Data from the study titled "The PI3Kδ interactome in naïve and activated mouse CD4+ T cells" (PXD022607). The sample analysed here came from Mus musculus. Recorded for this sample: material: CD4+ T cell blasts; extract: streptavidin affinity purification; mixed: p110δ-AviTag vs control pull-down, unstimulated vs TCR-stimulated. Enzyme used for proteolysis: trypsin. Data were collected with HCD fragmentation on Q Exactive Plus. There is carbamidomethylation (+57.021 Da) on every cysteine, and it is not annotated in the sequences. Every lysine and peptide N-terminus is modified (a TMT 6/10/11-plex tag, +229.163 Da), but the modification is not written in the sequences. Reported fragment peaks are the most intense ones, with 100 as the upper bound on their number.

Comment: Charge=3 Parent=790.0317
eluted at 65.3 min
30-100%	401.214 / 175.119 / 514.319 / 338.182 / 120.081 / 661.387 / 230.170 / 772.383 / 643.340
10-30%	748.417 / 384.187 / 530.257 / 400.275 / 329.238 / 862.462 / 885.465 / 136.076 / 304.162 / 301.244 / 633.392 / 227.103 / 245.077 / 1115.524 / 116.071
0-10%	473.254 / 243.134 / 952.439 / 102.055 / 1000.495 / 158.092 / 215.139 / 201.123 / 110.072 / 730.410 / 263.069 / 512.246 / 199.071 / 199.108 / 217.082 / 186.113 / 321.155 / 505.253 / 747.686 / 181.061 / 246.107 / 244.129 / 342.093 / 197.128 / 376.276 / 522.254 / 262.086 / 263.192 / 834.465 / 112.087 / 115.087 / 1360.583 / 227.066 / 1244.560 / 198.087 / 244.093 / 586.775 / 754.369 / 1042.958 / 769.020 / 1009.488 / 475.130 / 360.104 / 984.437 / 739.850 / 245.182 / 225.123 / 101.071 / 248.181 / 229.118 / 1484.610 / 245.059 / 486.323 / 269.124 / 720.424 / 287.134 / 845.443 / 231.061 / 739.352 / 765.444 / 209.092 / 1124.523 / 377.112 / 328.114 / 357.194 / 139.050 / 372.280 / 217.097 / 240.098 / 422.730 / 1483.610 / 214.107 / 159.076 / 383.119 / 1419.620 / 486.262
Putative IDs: {"VANFSNM(ox)DEDDIELEPER": 0.99}
Calculated monoisotopic mass: 2367.0739 Da
Precursor error: -0.3 ppm
Explained intensity: 75%
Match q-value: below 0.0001
Protein's organism: Mus musculus
Order taken from the database: none
Interpreted peaks: E immonium = 102.055, R-NH3 immonium = 112.087, F immonium = 120.081, y1-NH3+ = 158.092, y1+ = 175.119, int(EP-CO) = 199.108, int(DI-CO) = 201.123, int(EP-H2O) = 209.092, int(IE-CO) = 215.139, int(DE-CO) = 217.082, int(IE-H2O) = 225.123, int(DE-H2O) = 227.066, int(EP) = 227.103, int(DI) = 229.118, cleaved tag = 230.170, int(DD) = 231.061, int(IE) = 243.134, int(DE) = 245.077, int(NM(ox)) = 262.086, int(M(ox)D) = 263.069, y2-NH3+ = 287.134, a1+ = 301.244, y2+ = 304.162, b1+ = 329.238, int(DED-H2O) = 342.093, int(DED) = 360.104, a2+ = 372.280, int(NM(ox)D) = 377.112, y3-NH3+ = 384.187, b2+ = 400.275, y3+ = 401.214, int(DEDD) = 475.130, a3+ = 486.323, y4-H2O+ = 512.246, b3+ = 514.319, y4+ = 530.257, a4+ = 633.392, y5+ = 643.340, b4+ = 661.387, a5+ = 720.424, b5-H2O+ = 730.410, b5+ = 748.417, y6-H2O+ = 754.369, y6+ = 772.383, a6+ = 834.465, b6-NH3+ = 845.443, b6+ = 862.462, y7+ = 885.465, y8+ = 1000.495, b7+ = 1009.488, y9+ = 1115.524, b8+ = 1124.523, y10+ = 1244.560, b11-CH4SO+ = 1419.620, b11+ = 1483.610, b11+ isotope = 1484.610